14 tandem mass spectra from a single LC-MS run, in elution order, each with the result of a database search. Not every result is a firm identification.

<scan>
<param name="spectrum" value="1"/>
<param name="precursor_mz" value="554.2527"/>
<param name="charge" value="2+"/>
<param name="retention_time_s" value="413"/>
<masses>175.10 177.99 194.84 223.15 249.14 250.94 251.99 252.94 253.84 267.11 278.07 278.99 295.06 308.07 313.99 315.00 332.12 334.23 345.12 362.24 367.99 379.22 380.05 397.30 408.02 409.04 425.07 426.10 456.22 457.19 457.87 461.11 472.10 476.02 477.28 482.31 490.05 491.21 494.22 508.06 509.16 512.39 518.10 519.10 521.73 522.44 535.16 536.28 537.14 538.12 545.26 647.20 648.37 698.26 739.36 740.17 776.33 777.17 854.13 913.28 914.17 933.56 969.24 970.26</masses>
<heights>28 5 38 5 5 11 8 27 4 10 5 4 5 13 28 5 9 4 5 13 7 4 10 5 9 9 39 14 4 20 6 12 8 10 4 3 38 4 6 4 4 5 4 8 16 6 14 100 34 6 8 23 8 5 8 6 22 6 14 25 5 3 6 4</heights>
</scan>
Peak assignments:
m/z 175.10: y1
m/z 476.02: y4
m/z 647.20: y6
m/z 776.33: y7
m/z 913.28: y8
m/z 457.19: y8^2+
m/z 194.84: b2
m/z 332.12: b3
m/z 461.11: b4
m/z 518.10: b5
m/z 313.99: b3-18
m/z 545.26: parent-18^2+
m/z 648.37: y6 M+1
m/z 777.17: y7 M+1
m/z 914.17: y8 M+1
Likeliest peptide: GHHEGNVSDR (prob. 99%)
Molecular formula: C43H66N18O17 | Precursor mass error: +5.0 ppm | Explained intensity: 31%

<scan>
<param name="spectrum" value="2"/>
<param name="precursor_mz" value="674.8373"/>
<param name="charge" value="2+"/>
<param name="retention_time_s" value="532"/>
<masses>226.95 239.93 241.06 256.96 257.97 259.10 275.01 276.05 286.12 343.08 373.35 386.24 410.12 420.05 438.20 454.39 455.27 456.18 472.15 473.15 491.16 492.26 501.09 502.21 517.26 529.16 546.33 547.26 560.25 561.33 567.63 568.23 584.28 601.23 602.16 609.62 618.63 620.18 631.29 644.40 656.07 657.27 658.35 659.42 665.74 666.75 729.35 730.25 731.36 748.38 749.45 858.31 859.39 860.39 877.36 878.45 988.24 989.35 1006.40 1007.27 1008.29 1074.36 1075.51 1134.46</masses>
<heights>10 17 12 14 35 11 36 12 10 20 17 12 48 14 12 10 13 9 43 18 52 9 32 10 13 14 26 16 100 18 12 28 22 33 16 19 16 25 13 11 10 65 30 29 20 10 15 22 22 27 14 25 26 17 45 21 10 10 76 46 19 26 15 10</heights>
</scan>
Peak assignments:
m/z 275.01: y2
m/z 491.16: y4
m/z 620.18: y5
m/z 748.38: y6
m/z 877.36: y7
m/z 1006.40: y8
m/z 1134.46: y9
m/z 567.63: y9^2+
m/z 343.08: b3
m/z 472.15: b4
m/z 601.23: b5
m/z 729.35: b6
m/z 858.31: b7
m/z 1074.36: b9
m/z 730.25: y6-18
m/z 584.28: b5-17
m/z 665.74: parent-18^2+
m/z 492.26: y4 M+1
m/z 749.45: y6 M+1
m/z 878.45: y7 M+1
m/z 1007.27: y8 M+1
m/z 1075.51: b9 M+1
Likeliest peptide: LTKEEQESEQK (prob. 99%)
Molecular formula: C55H93N15O24 | Precursor mass error: +6.1 ppm | Explained intensity: 42%

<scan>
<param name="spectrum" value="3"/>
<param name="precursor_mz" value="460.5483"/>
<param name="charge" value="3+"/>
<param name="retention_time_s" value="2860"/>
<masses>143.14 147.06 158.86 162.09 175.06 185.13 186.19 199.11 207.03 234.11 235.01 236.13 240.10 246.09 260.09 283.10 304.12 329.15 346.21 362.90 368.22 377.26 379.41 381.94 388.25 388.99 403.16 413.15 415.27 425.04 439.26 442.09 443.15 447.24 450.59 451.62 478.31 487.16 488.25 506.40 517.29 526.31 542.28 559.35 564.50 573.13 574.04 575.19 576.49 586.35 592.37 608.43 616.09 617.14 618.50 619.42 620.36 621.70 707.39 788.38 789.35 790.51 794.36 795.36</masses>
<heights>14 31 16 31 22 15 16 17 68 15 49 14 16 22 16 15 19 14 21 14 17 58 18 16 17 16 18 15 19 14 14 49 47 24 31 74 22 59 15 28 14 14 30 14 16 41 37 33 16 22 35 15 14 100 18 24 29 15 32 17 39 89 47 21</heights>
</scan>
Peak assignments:
m/z 147.06: y1
m/z 246.09: y2
m/z 377.26: y3
m/z 478.31: y4
m/z 592.37: y5
m/z 707.39: y6
m/z 794.36: y7
m/z 447.24: y8^2+
m/z 573.13: y10^2+
m/z 487.16: b4
m/z 586.35: b5
m/z 788.38: b7
m/z 451.62: b8^2+
m/z 207.03: a2
m/z 617.14: y11^2+ or b11^2+
m/z 488.25: b4 M+1
m/z 795.36: y7 M+1
Likeliest peptide: FSDHVSDNTMVK (prob. 99%)
Molecular formula: C58H90N16O21S | Precursor mass error: +3.2 ppm | Explained intensity: 39%

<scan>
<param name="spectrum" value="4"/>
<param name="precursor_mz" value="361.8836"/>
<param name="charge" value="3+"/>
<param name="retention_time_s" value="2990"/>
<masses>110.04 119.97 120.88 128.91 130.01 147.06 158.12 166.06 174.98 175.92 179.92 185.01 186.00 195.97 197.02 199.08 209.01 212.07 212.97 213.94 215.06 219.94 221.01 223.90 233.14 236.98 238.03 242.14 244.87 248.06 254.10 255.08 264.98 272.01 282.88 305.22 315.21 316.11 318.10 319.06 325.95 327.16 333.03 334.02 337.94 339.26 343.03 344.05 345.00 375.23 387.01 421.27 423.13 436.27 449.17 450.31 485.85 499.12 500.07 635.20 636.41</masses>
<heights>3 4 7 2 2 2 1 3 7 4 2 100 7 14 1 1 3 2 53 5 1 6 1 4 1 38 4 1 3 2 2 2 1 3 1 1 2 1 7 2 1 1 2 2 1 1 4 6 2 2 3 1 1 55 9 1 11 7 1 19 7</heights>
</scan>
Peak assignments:
m/z 174.98: y1
m/z 635.20: y5
m/z 436.27: y7^2+
m/z 485.85: y8^2+
m/z 212.97: b2
m/z 449.17: b4
m/z 195.97: b2-17
m/z 185.01: a2
m/z 110.04: Imm-H
m/z 450.31: b4 M+1
Likeliest peptide: LVVHPYTVR (prob. 99%)
Molecular formula: C51H82N14O12 | Precursor mass error: +4.9 ppm | Explained intensity: 61%

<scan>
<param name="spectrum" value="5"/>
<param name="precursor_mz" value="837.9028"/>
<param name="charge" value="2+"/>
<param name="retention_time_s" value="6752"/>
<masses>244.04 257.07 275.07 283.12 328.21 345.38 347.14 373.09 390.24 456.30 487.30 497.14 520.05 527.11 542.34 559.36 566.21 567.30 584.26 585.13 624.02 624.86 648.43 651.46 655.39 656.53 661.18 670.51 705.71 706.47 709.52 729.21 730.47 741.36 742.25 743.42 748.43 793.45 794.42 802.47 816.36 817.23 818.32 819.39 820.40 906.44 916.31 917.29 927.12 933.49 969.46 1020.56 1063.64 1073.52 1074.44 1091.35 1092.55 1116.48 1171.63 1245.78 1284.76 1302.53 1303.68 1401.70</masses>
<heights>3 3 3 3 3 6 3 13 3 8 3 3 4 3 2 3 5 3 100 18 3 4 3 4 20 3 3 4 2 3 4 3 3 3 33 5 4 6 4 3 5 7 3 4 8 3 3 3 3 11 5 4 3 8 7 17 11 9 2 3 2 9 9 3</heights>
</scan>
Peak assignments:
m/z 275.07: y2
m/z 390.24: y3
m/z 487.30: y4
m/z 584.26: y5
m/z 655.39: y6
m/z 742.25: y7
m/z 969.46: y9
m/z 1116.48: y10
m/z 1302.53: y12
m/z 373.09: b2
m/z 933.49: b7
m/z 1091.35: b9
m/z 257.07: y2-18
m/z 566.21: y5-18
m/z 816.36: b6-18
m/z 817.23: b6-17
m/z 916.31: b7-17
m/z 1073.52: b9-18
m/z 585.13: y5 M+1
m/z 656.53: y6 M+1
m/z 743.42: y7 M+1
m/z 818.32: b6-17 M+1
m/z 1092.55: b9 M+1
m/z 1303.68: y12 M+1
Likeliest peptide: WWGEFQVSAPPDQK (prob. 99%)
Molecular formula: C79H107N19O22 | Precursor mass error: +4.3 ppm | Explained intensity: 68%

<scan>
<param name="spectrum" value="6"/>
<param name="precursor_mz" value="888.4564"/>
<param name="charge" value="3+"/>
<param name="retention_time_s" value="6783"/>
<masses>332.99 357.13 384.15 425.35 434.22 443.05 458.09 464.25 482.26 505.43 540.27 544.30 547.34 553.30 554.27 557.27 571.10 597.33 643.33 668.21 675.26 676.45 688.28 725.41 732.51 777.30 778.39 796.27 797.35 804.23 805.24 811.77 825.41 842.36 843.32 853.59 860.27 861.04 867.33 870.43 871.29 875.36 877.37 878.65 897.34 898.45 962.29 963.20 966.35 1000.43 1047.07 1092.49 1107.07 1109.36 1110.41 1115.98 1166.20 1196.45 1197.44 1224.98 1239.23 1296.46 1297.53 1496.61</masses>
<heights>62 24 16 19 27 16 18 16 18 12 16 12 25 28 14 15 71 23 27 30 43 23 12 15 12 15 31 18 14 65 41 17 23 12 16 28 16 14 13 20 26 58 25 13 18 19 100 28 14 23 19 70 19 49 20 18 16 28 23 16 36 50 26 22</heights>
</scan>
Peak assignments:
m/z 332.99: y3
m/z 434.22: y4
m/z 547.34: y5
m/z 675.26: y6
m/z 804.23: y7
m/z 875.36: y8
m/z 962.29: y9
m/z 1109.36: y10
m/z 1196.45: y11
m/z 1496.61: y14
m/z 1047.07: y19^2+
m/z 1224.98: y22^2+
m/z 458.09: b4
m/z 571.10: b5
m/z 668.21: b6
m/z 778.39: b14^2+
m/z 1115.98: b20^2+
m/z 1166.20: b21^2+
m/z 842.36: b15-18^2+
m/z 825.41: a8
m/z 725.41: b7 or b13-18^2+
m/z 676.45: y6 M+1
m/z 805.24: y7 M+1
m/z 963.20: y9 M+1
m/z 1110.41: y10 M+1
m/z 1197.44: y11 M+1
Likeliest peptide: TIQDLPGKWQAQTSFSAEQLTGEK (prob. 99%)
Molecular formula: C117H183N31O40 | Precursor mass error: +8.8 ppm | Explained intensity: 53%

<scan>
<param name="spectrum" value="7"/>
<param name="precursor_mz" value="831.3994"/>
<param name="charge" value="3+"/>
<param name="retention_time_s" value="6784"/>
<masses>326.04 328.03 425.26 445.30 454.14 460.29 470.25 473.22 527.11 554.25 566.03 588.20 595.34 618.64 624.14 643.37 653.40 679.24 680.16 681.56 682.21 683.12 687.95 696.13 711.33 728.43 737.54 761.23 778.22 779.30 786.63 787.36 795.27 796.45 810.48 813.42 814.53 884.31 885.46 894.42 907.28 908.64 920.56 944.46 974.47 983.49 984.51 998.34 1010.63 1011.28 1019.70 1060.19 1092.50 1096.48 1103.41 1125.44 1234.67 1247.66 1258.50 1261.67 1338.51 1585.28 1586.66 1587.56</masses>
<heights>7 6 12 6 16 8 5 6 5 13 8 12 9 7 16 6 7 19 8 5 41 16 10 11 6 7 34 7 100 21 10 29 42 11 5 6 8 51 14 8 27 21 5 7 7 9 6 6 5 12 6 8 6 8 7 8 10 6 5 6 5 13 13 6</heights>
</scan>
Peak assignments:
m/z 595.34: y5
m/z 682.21: y6
m/z 810.48: y7
m/z 907.28: y8
m/z 454.14: y8^2+
m/z 1234.67: y11
m/z 653.40: y12^2+
m/z 1010.63: y19^2+
m/z 1060.19: y20^2+
m/z 473.22: b4
m/z 588.20: b5
m/z 1258.50: b12
m/z 813.42: b8-17
m/z 1338.51: b13-17
m/z 683.12: y6 M+1
Likeliest peptide: YPLVDGQGNWGAPDDPKSFAAMR (prob. 99%)
Molecular formula: C111H162N30O34S | Precursor mass error: +6.9 ppm | Explained intensity: 22%

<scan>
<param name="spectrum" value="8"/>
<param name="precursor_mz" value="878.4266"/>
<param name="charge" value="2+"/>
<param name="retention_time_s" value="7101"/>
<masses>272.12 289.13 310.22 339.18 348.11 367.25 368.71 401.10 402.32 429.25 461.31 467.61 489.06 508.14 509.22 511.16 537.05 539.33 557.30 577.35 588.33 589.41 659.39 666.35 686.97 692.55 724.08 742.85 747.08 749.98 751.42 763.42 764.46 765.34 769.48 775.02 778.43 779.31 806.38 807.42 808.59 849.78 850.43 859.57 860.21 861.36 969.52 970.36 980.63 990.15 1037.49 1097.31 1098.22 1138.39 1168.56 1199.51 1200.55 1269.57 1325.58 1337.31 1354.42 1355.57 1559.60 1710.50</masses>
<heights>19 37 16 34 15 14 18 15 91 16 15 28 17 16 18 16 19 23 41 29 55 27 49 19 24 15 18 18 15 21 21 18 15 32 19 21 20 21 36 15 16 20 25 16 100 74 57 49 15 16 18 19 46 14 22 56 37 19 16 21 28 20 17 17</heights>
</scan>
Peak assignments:
m/z 289.13: y2
m/z 402.32: y3
m/z 588.33: y4
m/z 659.39: y5
m/z 806.38: y6
m/z 969.52: y7
m/z 1199.51: y9
m/z 742.85: y12^2+
m/z 778.43: y13^2+
m/z 272.12: b3
m/z 401.10: b4
m/z 557.30: b6
m/z 1168.56: b11
m/z 539.33: b6-18
m/z 769.48: y13-18^2+ or b8-18
m/z 589.41: y4 M+1
m/z 807.42: y6 M+1
m/z 1200.55: y9 M+1
Likeliest peptide: TVAEGVTEYM(+15.99)AWLNR (prob. 99%)
Molecular formula: C77H118N20O25S | Precursor mass error: +5.1 ppm | Explained intensity: 37%

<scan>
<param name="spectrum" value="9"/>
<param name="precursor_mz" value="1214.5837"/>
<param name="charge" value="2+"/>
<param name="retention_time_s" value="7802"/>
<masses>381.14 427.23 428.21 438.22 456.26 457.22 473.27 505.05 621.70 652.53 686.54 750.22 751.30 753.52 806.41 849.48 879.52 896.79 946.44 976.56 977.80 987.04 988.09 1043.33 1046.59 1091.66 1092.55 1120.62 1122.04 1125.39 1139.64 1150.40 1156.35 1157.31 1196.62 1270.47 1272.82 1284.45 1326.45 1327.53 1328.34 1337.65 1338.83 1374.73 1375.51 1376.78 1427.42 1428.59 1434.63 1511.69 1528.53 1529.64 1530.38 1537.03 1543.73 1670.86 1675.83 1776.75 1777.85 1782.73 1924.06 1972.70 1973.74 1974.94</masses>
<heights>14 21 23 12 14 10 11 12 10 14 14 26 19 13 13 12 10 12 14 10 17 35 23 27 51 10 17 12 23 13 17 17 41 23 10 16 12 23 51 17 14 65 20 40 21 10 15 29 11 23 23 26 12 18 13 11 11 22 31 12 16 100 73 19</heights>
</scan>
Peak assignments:
m/z 505.05: y4
m/z 750.22: y6
m/z 1156.35: y9
m/z 1326.45: y11
m/z 1427.42: y12
m/z 1528.53: y13
m/z 1776.75: y15
m/z 1972.70: y17
m/z 987.04: y17^2+
m/z 456.26: b5
m/z 438.22: b5-18
m/z 428.21: a5
m/z 1157.31: y9 M+1
m/z 1327.53: y11 M+1
m/z 1529.64: y13 M+1
m/z 1973.74: y17 M+1
Likeliest peptide: GELGVPVTFTTGLNYENMSENR (prob. 99%)
Molecular formula: C104H162N28O37S | Precursor mass error: +6.3 ppm | Explained intensity: 37%

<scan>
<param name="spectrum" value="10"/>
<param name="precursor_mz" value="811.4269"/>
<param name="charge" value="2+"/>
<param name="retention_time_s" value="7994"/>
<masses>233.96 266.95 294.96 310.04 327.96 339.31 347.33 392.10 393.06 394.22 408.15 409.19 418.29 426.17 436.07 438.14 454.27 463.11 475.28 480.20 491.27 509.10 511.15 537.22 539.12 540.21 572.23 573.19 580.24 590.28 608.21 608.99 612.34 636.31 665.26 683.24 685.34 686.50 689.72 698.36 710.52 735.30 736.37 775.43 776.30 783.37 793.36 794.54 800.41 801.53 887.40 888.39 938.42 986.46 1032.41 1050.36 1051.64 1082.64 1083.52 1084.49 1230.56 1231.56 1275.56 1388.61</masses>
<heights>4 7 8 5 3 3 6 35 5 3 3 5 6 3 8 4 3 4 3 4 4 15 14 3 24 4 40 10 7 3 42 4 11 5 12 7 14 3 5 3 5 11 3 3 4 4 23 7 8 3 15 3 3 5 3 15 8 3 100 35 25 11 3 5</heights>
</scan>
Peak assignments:
m/z 233.96: y2
m/z 475.28: y4
m/z 572.23: y5
m/z 685.34: y6
m/z 800.41: y7
m/z 887.40: y8
m/z 986.46: y9
m/z 1083.52: y10
m/z 1230.56: y11
m/z 392.10: b3
m/z 539.12: b4
m/z 636.31: b5
m/z 735.30: b6
m/z 1050.36: b9
m/z 1275.56: b11
m/z 1388.61: b12
m/z 783.37: y7-17
m/z 1032.41: b9-18
m/z 511.15: a4
m/z 608.21: a5
m/z 393.06: b3 M+1
m/z 540.21: b4 M+1
m/z 573.19: y5 M+1
m/z 686.50: y6 M+1
m/z 736.37: b6 M+1
m/z 801.53: y7 M+1
m/z 888.39: y8 M+1
m/z 1084.49: y10 M+1
m/z 1231.56: y11 M+1
Likeliest peptide: MLM(+15.99)FPVSDLPQLSK (prob. 60%); else M(+15.99)LMFPVSDLPQLSK (prob. 40%)
These differ only in where the modification sits.

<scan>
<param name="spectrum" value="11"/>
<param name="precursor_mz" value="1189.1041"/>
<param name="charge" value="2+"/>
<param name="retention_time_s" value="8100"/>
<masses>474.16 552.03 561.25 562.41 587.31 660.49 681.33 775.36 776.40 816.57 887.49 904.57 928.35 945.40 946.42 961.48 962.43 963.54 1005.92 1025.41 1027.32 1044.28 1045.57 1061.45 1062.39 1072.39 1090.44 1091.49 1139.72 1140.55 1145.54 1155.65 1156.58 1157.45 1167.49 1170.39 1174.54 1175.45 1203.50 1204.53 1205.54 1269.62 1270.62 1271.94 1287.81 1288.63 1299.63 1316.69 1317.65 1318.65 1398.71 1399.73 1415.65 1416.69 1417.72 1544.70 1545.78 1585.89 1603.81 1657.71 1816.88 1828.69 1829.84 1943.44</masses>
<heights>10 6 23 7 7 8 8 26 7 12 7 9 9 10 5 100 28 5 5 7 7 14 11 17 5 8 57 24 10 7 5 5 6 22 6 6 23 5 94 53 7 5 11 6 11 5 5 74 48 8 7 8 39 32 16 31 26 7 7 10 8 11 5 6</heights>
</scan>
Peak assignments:
m/z 474.16: y4
m/z 561.25: y5
m/z 660.49: y6
m/z 775.36: y7
m/z 904.57: y8
m/z 961.48: y9
m/z 1090.44: y10
m/z 1203.50: y11
m/z 1316.69: y12
m/z 1415.65: y13
m/z 1544.70: y14
m/z 1657.71: y15
m/z 1828.69: y17
m/z 962.43: b9
m/z 1061.45: b10
m/z 1174.54: b11
m/z 1287.81: b12
m/z 1816.88: b17
m/z 887.49: y8-17
m/z 1072.39: y10-18
m/z 1299.63: y12-17
m/z 945.40: b9-17
m/z 1156.58: b11-18
m/z 1157.45: b11-17
m/z 1269.62: b12-18
m/z 1270.62: b12-17
m/z 1399.73: b13-17
m/z 562.41: y5 M+1
m/z 776.40: y7 M+1
m/z 946.42: b9-17 M+1
m/z 963.54: b9 M+1
m/z 1062.39: b10 M+1
m/z 1091.49: y10 M+1
m/z 1175.45: b11 M+1
m/z 1204.53: y11 M+1
m/z 1288.63: b12 M+1
m/z 1317.65: y12 M+1
m/z 1545.78: y14 M+1
m/z 1829.84: y17 M+1
Likeliest peptide: FVSTNGNLEVILEGEDVSGEIR (prob. 99%)
Molecular formula: C102H165N27O38 | Precursor mass error: +5.4 ppm | Explained intensity: 80%

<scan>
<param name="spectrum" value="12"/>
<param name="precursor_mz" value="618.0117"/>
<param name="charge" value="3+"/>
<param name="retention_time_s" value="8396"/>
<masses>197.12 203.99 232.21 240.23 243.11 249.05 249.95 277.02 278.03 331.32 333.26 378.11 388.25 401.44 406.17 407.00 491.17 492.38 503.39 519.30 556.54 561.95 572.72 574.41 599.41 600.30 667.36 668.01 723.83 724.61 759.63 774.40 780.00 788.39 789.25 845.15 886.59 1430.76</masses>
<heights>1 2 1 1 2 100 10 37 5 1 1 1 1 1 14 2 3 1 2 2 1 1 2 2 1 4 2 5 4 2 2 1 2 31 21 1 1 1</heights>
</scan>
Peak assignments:
m/z 667.36: y12^2+
m/z 723.83: y13^2+
m/z 788.39: y14^2+
m/z 277.02: b2
m/z 406.17: b3
m/z 519.30: b4
m/z 249.05: a2
m/z 491.17: a4
m/z 407.00: b3 M+1
Likeliest peptide: YIELPDAYKSVIEALK (prob. 90%)
Molecular formula: C87H138N18O26 | Precursor mass error: +5.6 ppm | Explained intensity: 71%

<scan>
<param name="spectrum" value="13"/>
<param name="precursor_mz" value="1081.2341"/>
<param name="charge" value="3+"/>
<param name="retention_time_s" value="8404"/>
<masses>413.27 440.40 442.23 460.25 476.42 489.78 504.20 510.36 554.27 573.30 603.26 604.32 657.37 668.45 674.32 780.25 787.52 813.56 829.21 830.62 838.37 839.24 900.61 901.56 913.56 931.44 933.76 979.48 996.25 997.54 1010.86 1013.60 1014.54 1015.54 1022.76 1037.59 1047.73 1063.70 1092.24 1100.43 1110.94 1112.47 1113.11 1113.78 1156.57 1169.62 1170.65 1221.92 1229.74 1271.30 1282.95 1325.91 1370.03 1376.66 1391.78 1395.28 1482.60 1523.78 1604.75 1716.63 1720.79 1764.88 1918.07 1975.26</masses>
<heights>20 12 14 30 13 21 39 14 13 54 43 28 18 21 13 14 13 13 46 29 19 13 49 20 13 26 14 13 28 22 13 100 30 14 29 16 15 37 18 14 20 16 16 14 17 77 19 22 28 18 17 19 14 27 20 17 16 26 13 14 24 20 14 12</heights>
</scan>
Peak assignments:
m/z 460.25: y4
m/z 573.30: y5
m/z 900.61: y8
m/z 1013.60: y9
m/z 1169.62: y11
m/z 979.48: y18^2+
m/z 1156.57: y22^2+
m/z 603.26: b5
m/z 931.44: b8
m/z 1271.30: b24^2+
m/z 1391.78: b26^2+
m/z 442.23: y4-18
m/z 674.32: a6
m/z 1112.47: y21^2+ or y10
m/z 901.56: y8 M+1
m/z 1014.54: y9 M+1
m/z 1170.65: y11 M+1
Likeliest peptide: VPQDYVTQSGPLREMNGSLGVLAQQLQNAK (prob. 90%)
Molecular formula: C139H229N41O46S | Precursor mass error: +7.5 ppm | Explained intensity: 38%

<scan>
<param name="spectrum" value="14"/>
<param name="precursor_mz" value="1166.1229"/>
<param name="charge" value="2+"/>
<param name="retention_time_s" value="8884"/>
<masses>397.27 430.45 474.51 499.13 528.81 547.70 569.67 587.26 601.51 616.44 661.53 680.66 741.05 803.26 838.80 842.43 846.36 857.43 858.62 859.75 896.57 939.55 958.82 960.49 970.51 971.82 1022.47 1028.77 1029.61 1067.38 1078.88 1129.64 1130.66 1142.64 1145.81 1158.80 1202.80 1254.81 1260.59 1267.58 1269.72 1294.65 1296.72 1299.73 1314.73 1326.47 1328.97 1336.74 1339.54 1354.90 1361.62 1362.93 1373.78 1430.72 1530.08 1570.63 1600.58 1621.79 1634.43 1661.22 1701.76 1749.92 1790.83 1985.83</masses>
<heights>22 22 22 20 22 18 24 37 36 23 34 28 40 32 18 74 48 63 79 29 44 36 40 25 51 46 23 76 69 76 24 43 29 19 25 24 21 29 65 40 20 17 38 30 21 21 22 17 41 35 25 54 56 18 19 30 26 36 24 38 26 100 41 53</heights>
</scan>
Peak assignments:
m/z 960.49: y9
m/z 1145.81: y11
m/z 1260.59: y12
m/z 1373.78: y13
m/z 1314.73: b11
m/z 842.43: b7-17
m/z 1296.72: b11-18
Likeliest peptide: QQTILQM(+15.99)VIDQGQVSVTDLAK (prob. 90%)
Molecular formula: C99H171N27O35S | Precursor mass error: +6.9 ppm | Explained intensity: 13%

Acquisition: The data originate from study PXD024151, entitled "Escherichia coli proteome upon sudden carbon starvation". Organism(s): Escherichia coli. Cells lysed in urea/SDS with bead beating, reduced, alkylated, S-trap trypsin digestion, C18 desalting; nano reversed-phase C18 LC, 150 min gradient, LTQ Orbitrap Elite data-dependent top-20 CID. Recorded for this sample: material: cells. Digestion enzyme: trypsin. These are CID spectra acquired on LTQ Orbitrap Elite. Low-resolution MS/MS; allow 0.5 m/z on fragment masses.